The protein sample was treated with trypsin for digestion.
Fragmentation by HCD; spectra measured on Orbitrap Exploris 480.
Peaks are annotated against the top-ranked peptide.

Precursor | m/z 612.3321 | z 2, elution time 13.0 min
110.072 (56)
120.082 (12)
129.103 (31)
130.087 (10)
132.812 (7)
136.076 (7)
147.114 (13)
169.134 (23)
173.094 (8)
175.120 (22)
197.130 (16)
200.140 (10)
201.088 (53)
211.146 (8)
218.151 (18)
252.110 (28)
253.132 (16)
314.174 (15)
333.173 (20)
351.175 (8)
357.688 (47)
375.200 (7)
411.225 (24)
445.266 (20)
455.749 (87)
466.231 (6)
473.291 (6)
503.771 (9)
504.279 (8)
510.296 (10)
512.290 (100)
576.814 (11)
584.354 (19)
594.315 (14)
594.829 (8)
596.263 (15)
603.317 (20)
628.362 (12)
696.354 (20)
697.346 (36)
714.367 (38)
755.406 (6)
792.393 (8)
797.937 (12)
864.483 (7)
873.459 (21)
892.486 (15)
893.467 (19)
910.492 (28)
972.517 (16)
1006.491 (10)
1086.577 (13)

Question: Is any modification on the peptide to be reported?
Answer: Modifications to report: none.

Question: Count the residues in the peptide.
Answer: It has 11 residues.

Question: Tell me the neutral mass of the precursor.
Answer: The neutral mass is 1222.650 Da, from (m/z − 1.00728) × 2.

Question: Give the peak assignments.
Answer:
512.290  y9++
455.749  y8++
201.088  b2
357.688  y6++
714.367  y6
697.346  y6-NH3
910.492  y8
411.225  b4
169.134  int PV-CO
175.120  y1
696.354  y6-H2O
445.266  y3
893.467  y8-NH3
197.130  int PV
314.174  b3
892.486  y8-H2O
576.814  y10++
510.296  b5
211.146  int LP
173.094  a2
466.231  int PVPGD

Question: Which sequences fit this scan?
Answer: AELPVPGDNRR (prob. 99%)
Looks chimeric with: HNVGGMPVVDAK (2+), giving y1 147.114, y2 218.151, b2 252.110, b6 596.263, b8 792.393, y9 873.459, b10 1006.491